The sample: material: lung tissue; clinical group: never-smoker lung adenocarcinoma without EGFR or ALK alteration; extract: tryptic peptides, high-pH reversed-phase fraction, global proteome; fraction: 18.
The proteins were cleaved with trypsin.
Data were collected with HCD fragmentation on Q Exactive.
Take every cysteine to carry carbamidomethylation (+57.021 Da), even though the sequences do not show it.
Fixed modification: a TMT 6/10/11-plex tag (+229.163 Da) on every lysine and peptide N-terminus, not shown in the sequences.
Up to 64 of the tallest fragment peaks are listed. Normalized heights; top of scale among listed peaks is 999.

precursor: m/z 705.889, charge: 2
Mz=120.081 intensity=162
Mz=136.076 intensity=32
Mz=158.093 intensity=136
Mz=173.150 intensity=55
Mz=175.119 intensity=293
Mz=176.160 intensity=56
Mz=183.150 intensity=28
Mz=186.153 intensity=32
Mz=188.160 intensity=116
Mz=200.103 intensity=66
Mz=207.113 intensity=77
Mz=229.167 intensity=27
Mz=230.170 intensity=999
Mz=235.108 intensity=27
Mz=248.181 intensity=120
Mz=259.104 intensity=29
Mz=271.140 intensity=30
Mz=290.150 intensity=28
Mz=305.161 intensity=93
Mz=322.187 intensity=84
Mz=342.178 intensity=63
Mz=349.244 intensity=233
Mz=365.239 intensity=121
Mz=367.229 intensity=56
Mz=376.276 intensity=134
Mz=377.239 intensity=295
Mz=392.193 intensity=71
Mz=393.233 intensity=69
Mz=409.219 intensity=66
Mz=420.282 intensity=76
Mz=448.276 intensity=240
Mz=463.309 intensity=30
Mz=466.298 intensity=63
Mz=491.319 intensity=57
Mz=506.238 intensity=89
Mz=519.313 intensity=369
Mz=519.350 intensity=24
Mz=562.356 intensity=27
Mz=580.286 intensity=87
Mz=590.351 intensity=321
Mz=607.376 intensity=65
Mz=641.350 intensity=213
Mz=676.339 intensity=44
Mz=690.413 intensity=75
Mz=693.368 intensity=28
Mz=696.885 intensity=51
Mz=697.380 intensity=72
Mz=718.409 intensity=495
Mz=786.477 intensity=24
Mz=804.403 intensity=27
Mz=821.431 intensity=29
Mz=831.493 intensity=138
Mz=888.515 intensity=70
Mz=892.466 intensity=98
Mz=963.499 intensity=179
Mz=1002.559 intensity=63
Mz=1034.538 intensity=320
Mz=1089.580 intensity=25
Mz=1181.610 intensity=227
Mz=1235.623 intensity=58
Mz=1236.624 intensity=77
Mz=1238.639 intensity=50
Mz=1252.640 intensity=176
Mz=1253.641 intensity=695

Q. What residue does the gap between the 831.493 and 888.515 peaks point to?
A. The observed gap, 57.022, agrees with the residue mass of glycine (G), 57.021.

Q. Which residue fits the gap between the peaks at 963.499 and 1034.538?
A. The gap comes to 71.039. The residue that fits is alanine (A), residue mass 71.037.

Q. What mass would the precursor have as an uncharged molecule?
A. 1409.763 Da, calculated as (m/z − 1.00728) × 2.

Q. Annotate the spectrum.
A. 175.119: y1; 322.187: y2; 409.219: y3; 580.286: y5; 693.368: y6; 821.431: y7; 892.466: y8; 963.499: y9; 1034.538: y10; 377.239: b1; 448.276: b2; 519.313: b3; 590.351: b4; 718.409: b5; 831.493: b6; 888.515: b7; 1002.559: b8; 1089.580: b9; 158.093: y1-NH3; 305.161: y2-NH3; 392.193: y3-NH3; 506.238: y4-NH3; 676.339: y6-NH3; 804.403: y7-NH3; 349.244: a1; 420.282: a2; 491.319: a3; 562.356: a4; 690.413: a5; 696.885: p-H2O++; 697.380: p-NH3++; 200.103: internal AQ; 207.113: internal SF-CO; 235.108: internal SF; 259.104: internal GNS; 271.140: internal AAQ; 342.178: internal AAAQ; 120.081: imm. F; 230.170: whole tag

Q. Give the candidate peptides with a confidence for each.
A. FAAAQIGNSFR
Est. probability: 0.99

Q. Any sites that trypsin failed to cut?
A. None.

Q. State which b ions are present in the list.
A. b1, b2, b3, b4, b5, b6, b7, b8 and b9.

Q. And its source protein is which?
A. Glycine--tRNA ligase (GARS1, P41250), residues 321 to 331.